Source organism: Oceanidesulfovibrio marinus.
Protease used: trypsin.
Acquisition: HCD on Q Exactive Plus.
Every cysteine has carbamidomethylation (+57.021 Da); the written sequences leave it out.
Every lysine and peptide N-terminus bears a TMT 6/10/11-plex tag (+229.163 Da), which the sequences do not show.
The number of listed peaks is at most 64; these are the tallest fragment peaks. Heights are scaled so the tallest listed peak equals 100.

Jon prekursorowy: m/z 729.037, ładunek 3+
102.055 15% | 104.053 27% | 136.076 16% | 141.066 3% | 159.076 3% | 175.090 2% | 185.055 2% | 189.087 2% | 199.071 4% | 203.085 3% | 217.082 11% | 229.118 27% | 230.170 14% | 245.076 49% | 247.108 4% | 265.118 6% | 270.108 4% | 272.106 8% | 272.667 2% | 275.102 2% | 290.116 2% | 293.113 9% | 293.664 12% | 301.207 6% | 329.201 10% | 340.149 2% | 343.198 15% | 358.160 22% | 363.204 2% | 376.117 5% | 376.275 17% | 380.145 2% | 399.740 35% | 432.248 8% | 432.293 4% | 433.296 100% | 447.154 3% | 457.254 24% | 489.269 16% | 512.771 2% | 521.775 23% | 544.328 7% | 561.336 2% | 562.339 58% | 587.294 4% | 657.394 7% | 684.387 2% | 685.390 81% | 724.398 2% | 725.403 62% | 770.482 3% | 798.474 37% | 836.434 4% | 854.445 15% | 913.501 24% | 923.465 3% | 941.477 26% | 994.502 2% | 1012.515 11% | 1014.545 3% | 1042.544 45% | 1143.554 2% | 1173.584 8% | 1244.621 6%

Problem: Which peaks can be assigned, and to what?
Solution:
* 376.275 = y1 +K
* 433.296 = y2 +G
* 562.339 = y3 +E
* 725.403 = y4 +Y
* 363.204 = y4^2
* 854.445 = y5 +E
* 941.477 = y6 +S
* 1012.515 = y7 +A
* 1143.554 = y8 +M
* 301.207 = b1 +A
* 432.248 = b2 +M
* 489.269 = b3 +G
* 685.390 = b5 +PV
* 798.474 = b6 +I
* 913.501 = b7 +D
* 1042.544 = b8 +E
* 1173.584 = b9 +M
* 1244.621 = b10 +A
* 544.328 = y3-H2O
* 272.667 = y3-H2O^2
* 836.434 = y5-H2O
* 923.465 = y6-H2O
* 994.502 = y7-H2O
* 657.394 = a5
* 770.482 = a6
* 1014.545 = a8
* 141.066 = AS-H2O internal
* 159.076 = AS internal
* 175.090 = MA-CO internal
* 189.087 = SE-CO internal
* 199.071 = SE-H2O internal
* 203.085 = MA internal
* 217.082 = SE internal
* 229.118 = ID internal
* 245.076 = DE internal
* 265.118 = EY-CO internal
* 272.106 = MAS-H2O internal
* 275.102 = EY-H2O internal
* 290.116 = MAS internal
* 293.113 = EY internal
* 340.149 = IDE-H2O internal
* 358.160 = IDE internal
* 376.117 = DEM internal
* 380.145 = SEY internal
* 447.154 = DEMA internal
* 102.055 = imm E
* 104.053 = imm M
* 136.076 = imm Y
* 230.170 = intact tag

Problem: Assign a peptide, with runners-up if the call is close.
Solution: AMGPVIDEMASEYEGK (prob. 99%)

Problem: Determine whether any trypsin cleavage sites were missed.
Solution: None.

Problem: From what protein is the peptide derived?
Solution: Thioredoxin (trxA, A0A6P1ZII2), residues 35 to 50.

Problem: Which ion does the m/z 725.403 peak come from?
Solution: The ion y4 gives the peak at m/z 725.403; it corresponds to the last 4 residues (YEGK), charge 1+.